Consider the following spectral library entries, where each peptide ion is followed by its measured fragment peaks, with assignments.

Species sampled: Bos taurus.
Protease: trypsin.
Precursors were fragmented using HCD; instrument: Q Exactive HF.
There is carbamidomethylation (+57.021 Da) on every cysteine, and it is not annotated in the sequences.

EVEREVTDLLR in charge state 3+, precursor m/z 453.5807
- 157.133 (120);
- 171.150 (701);
- 173.128 (344);
- 175.120 (587) = y(1);
- 183.113 (573);
- 193.109 (98);
- 199.144 (100);
- 199.180 (136) = internal-LL-CO;
- 200.139 (191);
- 201.123 (749) = a(2);
- 211.107 (192) = b(2)-H2O;
- 216.125 (999);
- 216.152 (186);
- 227.175 (396) = internal-LL;
- 229.119 (357) = b(2);
- 231.111 (80);
- 234.123 (183);
- 235.106 (98);
- 271.176 (112) = y(2)-NH3;
- 286.151 (288) = internal-ER;
- 286.532 (89);
- 288.203 (356) = y(2);
- 304.120 (388);
- 304.161 (259);
- 330.162 (88) = a(3);
- 340.261 (86);
- 357.225 (124);
- 360.160 (185);
- 368.176 (91);
- 401.286 (743) = y(3);
- 496.254 (573) = b(4)-H2O;
- 516.314 (608) = y(4);
- 565.810 (158) = y(9)++;
- 597.296 (232);
- 617.362 (889) = y(5);
- 625.293 (833) = b(5)-H2O;
- 630.371 (110);
- 680.400 (169);
- 696.366 (143);
- 702.316 (223);
- 724.358 (169) = b(6)-H2O;
- 725.371 (89);
- 802.395 (109)
Confidence in the match: confident, 99%

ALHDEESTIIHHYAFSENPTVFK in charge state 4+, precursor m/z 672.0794
- 147.113 (999) = y(1);
- 157.134 (97) = a(2);
- 159.092 (402);
- 170.060 (130);
- 171.112 (152);
- 173.129 (100);
- 175.118 (179);
- 185.128 (110) = b(2);
- 201.123 (129);
- 214.301 (80);
- 216.396 (391);
- 216.423 (417);
- 217.080 (86);
- 219.149 (103);
- 226.120 (138);
- 244.130 (140);
- 254.150 (146);
- 261.125 (83);
- 262.140 (919);
- 290.132 (98);
- 294.179 (309) = y(2);
- 304.138 (179);
- 304.176 (100) = b(3)-H2O;
- 347.226 (84);
- 375.225 (618);
- 395.225 (98);
- 413.237 (132);
- 448.254 (155);
- 460.258 (123);
- 474.292 (152);
- 494.300 (118) = y(4);
- 591.352 (670) = y(5);
- 595.336 (88);
- 612.319 (142);
- 654.341 (92);
- 662.862 (143);
- 682.357 (194);
- 683.355 (320);
- 692.333 (130) = b(12)++;
- 695.292 (133) = b(6);
- 705.390 (329) = y(6);
- 782.317 (106) = b(7);
- 786.409 (229);
- 809.390 (195) = b(14)++;
- 848.893 (128);
- 865.374 (121) = b(8)-H2O;
- 868.435 (223);
- 869.441 (610);
- 870.434 (253);
- 882.914 (99) = b(15)++;
- 883.377 (127) = b(8);
- 900.476 (102);
- 913.925 (87);
- 914.895 (107);
- 921.475 (108) = y(8);
- 927.417 (218);
- 940.505 (138);
- 967.496 (240);
- 968.502 (769);
- 1074.477 (132);
- 1081.579 (397);
- 1196.620 (365);
- 1198.638 (112);
- 2093.770 (99)
Confidence in the match: confident, 99%

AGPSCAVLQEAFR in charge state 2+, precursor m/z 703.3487
- 171.149 (292);
- 175.118 (154) = y(1);
- 176.573 (94);
- 183.149 (999);
- 211.144 (547);
- 226.120 (145) = b(3);
- 254.157 (86);
- 263.788 (91);
- 282.181 (193);
- 304.095 (198);
- 304.137 (274);
- 316.122 (86);
- 361.956 (115);
- 369.213 (120);
- 479.244 (159);
- 522.269 (138) = y(4);
- 603.840 (174);
- 622.319 (239);
- 623.321 (299);
- 639.324 (113) = y(11)++;
- 650.329 (210) = y(5);
- 693.018 (163);
- 724.374 (164);
- 725.369 (171);
- 763.414 (498) = y(6);
- 821.459 (116);
- 862.473 (328) = y(7);
- 924.493 (127);
- 925.488 (190);
- 933.507 (298) = y(8);
- 995.511 (449);
- 996.528 (606);
- 1093.536 (287) = y(9);
- 1206.665 (146);
- 1335.980 (108)
Confidence in the match: confident, 99%